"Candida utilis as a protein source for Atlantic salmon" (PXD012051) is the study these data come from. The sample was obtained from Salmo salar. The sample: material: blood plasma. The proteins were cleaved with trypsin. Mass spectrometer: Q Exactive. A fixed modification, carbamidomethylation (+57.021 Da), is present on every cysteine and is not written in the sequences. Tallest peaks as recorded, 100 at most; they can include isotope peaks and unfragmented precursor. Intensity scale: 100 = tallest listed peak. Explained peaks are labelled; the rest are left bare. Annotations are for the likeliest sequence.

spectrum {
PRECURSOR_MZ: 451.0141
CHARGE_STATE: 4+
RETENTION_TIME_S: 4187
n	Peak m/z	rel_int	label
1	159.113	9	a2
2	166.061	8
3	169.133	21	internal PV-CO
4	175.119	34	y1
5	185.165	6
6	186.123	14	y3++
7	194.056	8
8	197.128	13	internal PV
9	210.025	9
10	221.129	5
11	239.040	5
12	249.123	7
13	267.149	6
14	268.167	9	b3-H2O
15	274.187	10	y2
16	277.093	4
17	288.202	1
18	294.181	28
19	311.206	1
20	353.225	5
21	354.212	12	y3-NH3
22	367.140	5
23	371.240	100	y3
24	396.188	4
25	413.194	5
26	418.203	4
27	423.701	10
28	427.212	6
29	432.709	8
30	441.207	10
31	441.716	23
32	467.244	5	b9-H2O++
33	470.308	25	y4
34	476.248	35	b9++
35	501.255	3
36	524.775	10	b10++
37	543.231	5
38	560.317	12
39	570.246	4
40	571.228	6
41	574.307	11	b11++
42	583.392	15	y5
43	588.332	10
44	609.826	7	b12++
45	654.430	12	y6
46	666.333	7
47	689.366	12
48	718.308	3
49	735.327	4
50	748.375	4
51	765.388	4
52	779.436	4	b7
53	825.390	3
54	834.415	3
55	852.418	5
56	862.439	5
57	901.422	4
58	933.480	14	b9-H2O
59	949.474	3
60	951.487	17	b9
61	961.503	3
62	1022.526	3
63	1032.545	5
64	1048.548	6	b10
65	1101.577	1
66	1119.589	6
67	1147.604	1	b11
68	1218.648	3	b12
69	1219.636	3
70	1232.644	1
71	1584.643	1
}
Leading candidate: VSVKDHLGDPVALVPVR (prob. 99%)
Elemental formula: C81H137N23O23
Precursor mass error: +0.8 ppm
Intensity explained: 57%
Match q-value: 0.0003
Taxon: Salmo salar
Residues the ladder does not order: V1-L7, G8-D9